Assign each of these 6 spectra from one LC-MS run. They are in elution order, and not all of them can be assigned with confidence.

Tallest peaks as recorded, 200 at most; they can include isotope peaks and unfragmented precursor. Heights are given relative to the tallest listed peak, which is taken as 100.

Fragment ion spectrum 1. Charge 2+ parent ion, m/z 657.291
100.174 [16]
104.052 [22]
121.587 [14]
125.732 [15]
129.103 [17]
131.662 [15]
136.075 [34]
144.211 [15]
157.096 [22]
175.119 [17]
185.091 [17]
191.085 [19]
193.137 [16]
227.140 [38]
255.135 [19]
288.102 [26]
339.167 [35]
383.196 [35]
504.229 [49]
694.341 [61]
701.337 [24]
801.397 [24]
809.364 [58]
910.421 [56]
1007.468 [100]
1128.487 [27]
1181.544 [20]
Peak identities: 104.052 [imm(M)] | 157.096 [int(SP-CO)] | 175.119 [y1] | 185.091 [int(SP)] | 191.085 [a2] | 288.102 [b3-H2O] | 504.229 [y9++] | 694.341 [y6] | 809.364 [y7] | 910.421 [y8] | 1007.468 [y9] | 1181.544 [y11]
Top hit: MSSPTDASVIC(mmts)R selected as M+1 (prob. 99%)
Monoisotopic mass: 1311.5621 Da | Backbone bonds with an ion: 6 of 11

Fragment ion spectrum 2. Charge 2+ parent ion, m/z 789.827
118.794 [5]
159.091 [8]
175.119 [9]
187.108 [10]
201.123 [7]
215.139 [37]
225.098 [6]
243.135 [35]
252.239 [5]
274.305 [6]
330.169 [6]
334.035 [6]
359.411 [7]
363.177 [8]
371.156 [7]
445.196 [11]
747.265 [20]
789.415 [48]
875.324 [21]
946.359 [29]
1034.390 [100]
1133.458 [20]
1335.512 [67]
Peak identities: 175.119 [y1] | 215.139 [a2] | 243.135 [b2] | 330.169 [b3] | 445.196 [b4] | 747.265 [y5] | 875.324 [y6] | 946.359 [y7]
Top hit: LESDVSAQMEYC(mmts)R selected as M+2 (prob. 90%); else LESDVSAQ(deam)MEYC(mmts)R selected as M+1 (prob. 5%)
The 1 Da shift has two readings: isotope or deamidation.
Monoisotopic mass: 1575.6368 Da | Backbone bonds with an ion: 7 of 12

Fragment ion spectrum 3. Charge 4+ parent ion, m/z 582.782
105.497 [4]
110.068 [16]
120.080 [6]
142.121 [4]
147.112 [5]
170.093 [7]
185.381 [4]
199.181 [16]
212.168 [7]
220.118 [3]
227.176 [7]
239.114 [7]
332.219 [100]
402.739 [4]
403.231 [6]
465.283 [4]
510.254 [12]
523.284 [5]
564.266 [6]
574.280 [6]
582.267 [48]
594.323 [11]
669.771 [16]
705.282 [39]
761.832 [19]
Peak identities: 120.080 [imm(F)] | 147.112 [y1] | 402.739 [y7++] | 523.284 [y4] | 564.266 [y15+++] | 594.323 [y5] | 669.771 [b12++] | 705.282 [b13++] | 761.832 [b14++]
Top hit: KGDTFSC(mmts)MVGHEALPLAFTQK selected as M+2 (prob. 90%)
Monoisotopic mass: 2325.0956 Da | Backbone bonds with an ion: 7 of 20

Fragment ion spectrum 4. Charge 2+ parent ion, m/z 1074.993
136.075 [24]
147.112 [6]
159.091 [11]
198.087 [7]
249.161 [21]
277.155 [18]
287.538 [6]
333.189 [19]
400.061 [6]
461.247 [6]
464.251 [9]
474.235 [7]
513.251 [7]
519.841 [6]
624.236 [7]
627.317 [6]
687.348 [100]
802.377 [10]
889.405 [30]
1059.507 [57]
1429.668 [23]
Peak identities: 136.075 [imm(Y)] | 147.112 [y1] | 159.091 [imm(W)] | 249.161 [a2] | 277.155 [b2] | 333.189 [y2] | 461.247 [y4] | 474.235 [b5-H2O] | 687.348 [y6] | 802.377 [y7] | 889.405 [y8] | 1059.507 [y10] | 1429.668 [y13-CH4SO]
Top hit: YLGSAYTWM(ox)GLSDPEGAWK selected as M+1 (prob. 65%); else YLGSAYTW(ox)MGLSDPEGAWK selected as M+1 (prob. 20%)
Too few site-determining ions to place the modification firmly.

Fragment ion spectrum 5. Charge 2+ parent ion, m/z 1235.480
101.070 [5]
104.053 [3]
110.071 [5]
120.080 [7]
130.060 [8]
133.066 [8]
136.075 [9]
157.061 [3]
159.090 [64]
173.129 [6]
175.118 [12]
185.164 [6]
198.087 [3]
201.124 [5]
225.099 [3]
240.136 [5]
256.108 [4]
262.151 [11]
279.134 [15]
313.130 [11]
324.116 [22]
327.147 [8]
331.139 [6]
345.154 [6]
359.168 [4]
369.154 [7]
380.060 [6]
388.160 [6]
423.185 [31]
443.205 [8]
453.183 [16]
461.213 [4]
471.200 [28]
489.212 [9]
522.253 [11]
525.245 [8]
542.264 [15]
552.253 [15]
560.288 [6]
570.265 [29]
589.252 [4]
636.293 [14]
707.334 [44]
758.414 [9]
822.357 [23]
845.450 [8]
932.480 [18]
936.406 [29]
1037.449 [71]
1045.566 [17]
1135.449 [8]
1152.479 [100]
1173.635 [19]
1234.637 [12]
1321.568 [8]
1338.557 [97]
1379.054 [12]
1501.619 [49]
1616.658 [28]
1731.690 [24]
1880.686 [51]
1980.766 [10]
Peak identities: 136.075 [imm(Y)] | 159.090 [imm(W)] | 173.129 [int(TV-CO)] | 175.118 [y1] | 201.124 [int(TV)] | 313.130 [b3-H2O] | 324.116 [y2] | 327.147 [int(WGT-H2O)] | 331.139 [b3] | 345.154 [int(WGT)] | 380.060 [int(C(mmts)DD)] | 388.160 [b4] | 423.185 [y3] | 461.213 [a5] | 471.200 [b5-H2O] | 489.212 [b5] | 522.253 [y4] | 570.265 [b6-H2O] | 636.293 [y5] | 707.334 [y6] | 822.357 [y7] | 936.406 [y8] | 1037.449 [y9] | 1135.449 [y10-NH3] | 1152.479 [y10] | 1338.557 [y11] | 1501.619 [y12] | 1616.658 [y13] | 1731.690 [y14] | 1880.686 [y15]
Top hit: GSWGTVC(mmts)DDYWDTNDANVVC(mmts)R selected as M+2 (prob. 99%)
Monoisotopic mass: 2466.9337 Da | Backbone bonds with an ion: 18 of 20

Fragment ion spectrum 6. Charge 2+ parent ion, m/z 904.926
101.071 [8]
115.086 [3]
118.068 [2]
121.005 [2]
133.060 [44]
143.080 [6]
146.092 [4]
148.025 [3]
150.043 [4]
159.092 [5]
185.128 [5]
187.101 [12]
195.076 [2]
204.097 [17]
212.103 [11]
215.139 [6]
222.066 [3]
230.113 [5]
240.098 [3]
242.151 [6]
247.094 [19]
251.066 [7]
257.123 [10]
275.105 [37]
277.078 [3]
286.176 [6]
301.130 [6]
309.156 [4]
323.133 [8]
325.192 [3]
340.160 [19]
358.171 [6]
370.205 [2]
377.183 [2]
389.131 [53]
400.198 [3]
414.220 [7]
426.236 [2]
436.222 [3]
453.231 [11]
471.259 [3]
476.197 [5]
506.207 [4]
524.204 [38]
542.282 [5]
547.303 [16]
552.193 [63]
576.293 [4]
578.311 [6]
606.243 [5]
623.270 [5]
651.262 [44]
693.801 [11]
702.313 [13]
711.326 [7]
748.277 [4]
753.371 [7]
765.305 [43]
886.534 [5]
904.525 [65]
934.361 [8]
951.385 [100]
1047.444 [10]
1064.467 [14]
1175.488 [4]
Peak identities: 101.071 [imm(Q)] | 115.086 [int(AA-CO)] | 133.060 [y1] | 143.080 [int(AA)] | 159.092 [imm(W)] | 185.128 [int(IA)] | 204.097 [y2] | 212.103 [int(QT-H2O)] | 215.139 [int(TI)] | 230.113 [int(QT)] | 242.151 [int(IQ)] | 247.094 [a2] | 257.123 [y3-H2O] | 286.176 [int(TIA)] | 301.130 [int(NW)] | 340.160 [int(QQT-H2O)] | 358.171 [int(QQT)] | 370.205 [y4-H2O] | 377.183 [int(NYV)] | 389.131 [b3] | 400.198 [int(VNW)] | 471.259 [y5-H2O] | 552.193 [b4] | 623.270 [a5] | 651.262 [b5] | 748.277 [b6-NH3] | 765.305 [b6] | 934.361 [b7-NH3] | 951.385 [b7] | 1047.444 [b8-NH3] | 1064.467 [b8]
Top hit: (+26)-VC(mmts)NYVNWIQQTIAAN (prob. 90%)
Monoisotopic mass: 1807.8386 Da | Backbone bonds with an ion: 8 of 14

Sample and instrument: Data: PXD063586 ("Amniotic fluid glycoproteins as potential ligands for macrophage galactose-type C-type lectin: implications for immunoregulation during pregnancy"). Sample species: Homo sapiens. The study tests whether human amniotic fluid glycoproteins bind the macrophage galactose-type C-type lectin (MGL, CLEC10A), a possible immunoregulatory route during pregnancy. Amniotic fluid proteins were isolated by MGL pull-down and by the GalNAc-binding lectins WFL and VVL, and identified by LC-MS/MS. MGL-isolated proteins were also separated by gel into fractions. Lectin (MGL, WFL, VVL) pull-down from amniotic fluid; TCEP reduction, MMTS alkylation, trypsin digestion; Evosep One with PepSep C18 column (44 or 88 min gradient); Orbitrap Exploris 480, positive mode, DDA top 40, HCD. Sample conditions: material: amniotic fluid. The digesting enzyme was trypsin. MS/MS acquired on Orbitrap Exploris 480.